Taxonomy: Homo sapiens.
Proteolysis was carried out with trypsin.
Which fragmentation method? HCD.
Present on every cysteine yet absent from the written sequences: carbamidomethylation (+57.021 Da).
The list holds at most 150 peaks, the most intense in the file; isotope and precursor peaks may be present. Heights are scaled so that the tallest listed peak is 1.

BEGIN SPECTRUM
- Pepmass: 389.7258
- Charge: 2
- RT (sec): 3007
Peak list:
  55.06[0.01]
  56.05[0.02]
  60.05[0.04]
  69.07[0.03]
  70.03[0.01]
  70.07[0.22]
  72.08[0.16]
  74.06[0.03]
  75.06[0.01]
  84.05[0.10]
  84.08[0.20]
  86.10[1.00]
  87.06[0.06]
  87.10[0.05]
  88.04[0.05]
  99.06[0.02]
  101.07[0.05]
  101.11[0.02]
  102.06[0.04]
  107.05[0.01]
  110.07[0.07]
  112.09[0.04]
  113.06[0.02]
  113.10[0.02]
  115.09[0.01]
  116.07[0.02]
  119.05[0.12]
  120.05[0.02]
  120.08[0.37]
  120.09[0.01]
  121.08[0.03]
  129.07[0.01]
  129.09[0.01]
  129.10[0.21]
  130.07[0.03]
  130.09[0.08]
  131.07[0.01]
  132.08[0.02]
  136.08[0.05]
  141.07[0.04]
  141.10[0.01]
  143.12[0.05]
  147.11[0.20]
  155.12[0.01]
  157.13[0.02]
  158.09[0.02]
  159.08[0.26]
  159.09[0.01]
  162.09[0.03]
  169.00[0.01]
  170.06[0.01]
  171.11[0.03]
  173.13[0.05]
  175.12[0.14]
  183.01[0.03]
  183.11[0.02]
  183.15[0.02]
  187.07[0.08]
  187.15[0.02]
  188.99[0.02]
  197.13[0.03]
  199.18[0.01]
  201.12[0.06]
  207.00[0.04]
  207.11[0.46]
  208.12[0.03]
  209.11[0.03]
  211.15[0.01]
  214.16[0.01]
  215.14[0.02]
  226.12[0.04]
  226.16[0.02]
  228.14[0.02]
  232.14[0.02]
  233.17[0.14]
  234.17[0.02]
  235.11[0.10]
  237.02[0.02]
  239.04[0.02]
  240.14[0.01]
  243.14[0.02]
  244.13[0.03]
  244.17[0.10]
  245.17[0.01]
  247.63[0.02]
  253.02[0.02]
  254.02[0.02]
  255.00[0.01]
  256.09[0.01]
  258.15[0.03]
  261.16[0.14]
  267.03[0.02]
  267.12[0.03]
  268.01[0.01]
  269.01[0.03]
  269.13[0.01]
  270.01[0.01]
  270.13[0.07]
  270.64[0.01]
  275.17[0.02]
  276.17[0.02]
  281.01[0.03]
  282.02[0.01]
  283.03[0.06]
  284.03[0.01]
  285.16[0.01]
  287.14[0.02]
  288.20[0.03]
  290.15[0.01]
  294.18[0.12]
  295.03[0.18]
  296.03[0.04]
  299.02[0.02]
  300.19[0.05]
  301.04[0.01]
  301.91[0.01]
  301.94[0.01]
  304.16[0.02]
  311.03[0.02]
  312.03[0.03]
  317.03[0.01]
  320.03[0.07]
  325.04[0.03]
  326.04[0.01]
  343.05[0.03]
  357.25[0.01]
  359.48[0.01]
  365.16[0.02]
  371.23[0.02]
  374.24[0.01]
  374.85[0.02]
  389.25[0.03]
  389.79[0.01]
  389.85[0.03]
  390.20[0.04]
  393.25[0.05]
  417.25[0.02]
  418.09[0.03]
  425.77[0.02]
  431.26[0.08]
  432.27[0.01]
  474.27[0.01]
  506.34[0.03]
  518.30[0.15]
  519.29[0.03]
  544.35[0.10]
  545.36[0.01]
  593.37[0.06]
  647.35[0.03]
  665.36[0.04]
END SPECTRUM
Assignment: SFLGINK
Match confidence: 0.85
Other contenders: -
Molecular formula: C36H59N9O10
Theoretical neutral mass: 777.4385 Da
Error: -1.9 ppm
Matched intensity: 43%
Cleavages seen: 5 of 6
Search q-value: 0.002
Protein match: Phosphatidylinositol 4,5-bisphosphate 3-kinase catalytic subunit gamma isoform (PIK3CG, P48736)
Protein positions: 974-980
Taxon: Homo sapiens
Precursor neutral mass: 777.437 Da
Stretches of unproven order: S1-F2
Peak labels:
- 86.10: imm L/I
- 207.11: a(2)+
- 120.08: imm F
- 129.10: y(1)-H2O+
- 147.11: y(1)+
- 84.08: imm K-NH3
- 518.30: b(5)+
- 261.16: y(2)+
- 544.35: y(5)+
- 235.11: b(2)+
- 130.09: y(1)-NH3+
- 431.26: y(4)+
- 87.06: imm N
- 87.10: imm L/I 13C
- 60.05: a(1)+
- 208.12: a(2)+ 13C
- 244.13: y(2)-NH3+
- 121.08: imm F 13C
- 243.14: y(2)-H2O+
- 101.11: imm K
- 374.24: y(3)+
- 432.27: y(4)+ 13C
- 285.16: GIN internal